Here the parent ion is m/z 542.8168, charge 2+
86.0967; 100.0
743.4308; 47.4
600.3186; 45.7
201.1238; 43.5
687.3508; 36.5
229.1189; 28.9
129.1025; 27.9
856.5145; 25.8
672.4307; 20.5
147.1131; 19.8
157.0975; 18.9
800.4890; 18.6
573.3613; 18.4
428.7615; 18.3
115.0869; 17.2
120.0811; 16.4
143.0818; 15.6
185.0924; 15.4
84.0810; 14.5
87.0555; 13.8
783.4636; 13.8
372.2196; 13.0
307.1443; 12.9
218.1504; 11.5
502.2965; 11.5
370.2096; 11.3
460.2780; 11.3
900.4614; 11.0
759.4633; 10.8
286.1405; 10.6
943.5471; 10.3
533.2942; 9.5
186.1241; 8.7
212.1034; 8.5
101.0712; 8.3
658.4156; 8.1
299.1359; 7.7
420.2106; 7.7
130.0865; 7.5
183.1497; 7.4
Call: (+42.01)-VSPTADLIVK
Match confidence: firm
Not ruled out: -
Formula: C49H85N11O16 | Calculated monoisotopic mass: 1083.6176 Da | Precursor mass error: +1.4 ppm | Bonds covered: 5 of 9 | Precursor neutral mass: 1083.619 Da | Order taken from the database: A5-V9
Assigned peaks: immonium K-NH3 84.0810, immonium L/I 86.0967, y1-H2O 129.1025, y1-NH3 130.0865, y1 147.1131, a2 201.1238, b2 229.1189, int(SPT) 286.1405, y8 2+ 428.7615, y6 658.4156, y7 759.4633, y8 856.5145, y9 943.5471

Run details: Taxonomy: Borreliella burgdorferi. Experimental condition: run type: fraction series; strain: B31-5A4; extract: total proteome, high pH reversed-phase fractionation; fraction: fraction 14.